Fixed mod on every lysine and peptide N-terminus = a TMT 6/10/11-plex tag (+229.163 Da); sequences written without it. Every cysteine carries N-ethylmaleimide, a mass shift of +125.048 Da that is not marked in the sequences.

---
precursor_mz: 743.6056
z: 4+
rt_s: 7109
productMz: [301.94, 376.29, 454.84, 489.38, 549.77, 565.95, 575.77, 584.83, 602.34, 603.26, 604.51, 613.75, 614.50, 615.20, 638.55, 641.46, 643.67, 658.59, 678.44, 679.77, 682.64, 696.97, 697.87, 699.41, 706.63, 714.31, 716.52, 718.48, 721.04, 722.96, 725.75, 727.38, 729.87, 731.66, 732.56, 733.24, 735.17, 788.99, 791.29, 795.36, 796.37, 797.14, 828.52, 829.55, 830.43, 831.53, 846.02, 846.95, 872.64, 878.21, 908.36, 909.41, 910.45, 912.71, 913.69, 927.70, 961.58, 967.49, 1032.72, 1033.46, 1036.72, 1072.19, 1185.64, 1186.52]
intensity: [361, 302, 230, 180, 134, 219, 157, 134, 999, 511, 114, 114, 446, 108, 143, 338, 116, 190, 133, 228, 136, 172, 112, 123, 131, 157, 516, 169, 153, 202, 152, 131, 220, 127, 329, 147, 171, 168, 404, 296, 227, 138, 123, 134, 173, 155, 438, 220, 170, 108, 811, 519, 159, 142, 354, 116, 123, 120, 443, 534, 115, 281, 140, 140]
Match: EGYSELPYLDMESVCACPEK (fairly confident, 90%)
Monoisotopic mass: 2970.3743 Da | Error: +6.4 ppm | Bonds covered: 9 of 19 | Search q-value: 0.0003 | Measured neutral mass: 2970.393 Da
Assigned peaks: [(301.94, "y3++"), (376.29, "y1"), (602.34, "y3"), (603.26, "y3 iso1"), (658.59, "y8++"), (722.96, "y9++"), (795.36, "b5"), (830.43, "y4"), (846.02, "y11++"), (872.64, "b13++"), (908.36, "b6"), (909.41, "b6 iso1"), (1032.72, "y14++"), (1185.64, "b17++")]

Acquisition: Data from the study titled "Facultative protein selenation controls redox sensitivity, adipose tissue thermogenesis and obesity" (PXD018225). Material from Mus musculus was analysed. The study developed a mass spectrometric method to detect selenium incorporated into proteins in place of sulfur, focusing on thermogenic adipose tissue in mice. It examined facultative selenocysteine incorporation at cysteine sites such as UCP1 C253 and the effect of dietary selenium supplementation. The digestion used trypsin. Acquisition details: instrument LTQ Orbitrap Velos, fragmentation CID. Fragments were measured at unit resolution, so match them within 0.5 m/z.